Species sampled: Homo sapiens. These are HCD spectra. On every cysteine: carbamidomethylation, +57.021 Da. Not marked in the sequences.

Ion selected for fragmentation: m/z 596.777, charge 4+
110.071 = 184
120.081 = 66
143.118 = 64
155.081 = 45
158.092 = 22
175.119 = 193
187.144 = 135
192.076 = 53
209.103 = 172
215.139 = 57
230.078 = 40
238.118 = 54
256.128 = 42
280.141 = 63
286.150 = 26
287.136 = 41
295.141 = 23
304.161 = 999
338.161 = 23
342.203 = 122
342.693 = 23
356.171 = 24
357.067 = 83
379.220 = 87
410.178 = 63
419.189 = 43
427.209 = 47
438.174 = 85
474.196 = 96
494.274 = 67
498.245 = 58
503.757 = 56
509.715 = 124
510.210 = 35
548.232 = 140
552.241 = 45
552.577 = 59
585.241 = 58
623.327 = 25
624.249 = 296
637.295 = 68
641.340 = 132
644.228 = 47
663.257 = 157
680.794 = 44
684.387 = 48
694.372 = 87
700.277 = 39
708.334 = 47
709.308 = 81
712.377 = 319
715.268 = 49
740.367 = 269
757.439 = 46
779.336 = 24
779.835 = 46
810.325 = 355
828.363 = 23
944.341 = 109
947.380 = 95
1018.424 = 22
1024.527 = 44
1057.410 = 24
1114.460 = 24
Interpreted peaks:
  175.12 y1
  304.16 y2
  419.19 y3
  548.23 y4
  663.26 y5
  810.33 y6
  947.38 y7
  474.20 y7++
  1018.42 y8
  509.72 y8++
  624.25 y11++
  680.79 y12++
  709.31 y13++
  215.14 b2
  494.27 b5
  641.34 b6
  712.38 b7
  1024.53 b11
  158.09 y1-NH3
  286.15 y2-H2O
  287.14 y2-NH3
  779.34 y15-H2O++
  623.33 b6-H2O
  694.37 b7-H2O
  503.76 b11-H2O++
  187.14 a2
  684.39 a7
  155.08 internal-PG
  209.10 internal-AH
  230.08 internal-GGD
  238.12 internal-PGT-H2O
  256.13 internal-PGT
  280.14 internal-AHA
  356.17 internal-HAF
  427.21 internal-AHAF
  110.07 imm. H
  120.08 imm. F
Proposed peptides:
  TLAHAFAPGTGLGGDAHFDEDER (confidence 0.99)
Formula: C103H150N30O36 | Share of listed intensity explained: 73% | Cleavages seen: 15 of 22 | Protein match: Matrilysin (MMP7, P09237) | Protein's organism: Homo sapiens | Precursor neutral mass: 2383.079 Da | Residues whose order the peaks leave open: T1-L2, A3-A5, P8-T10, G13-D15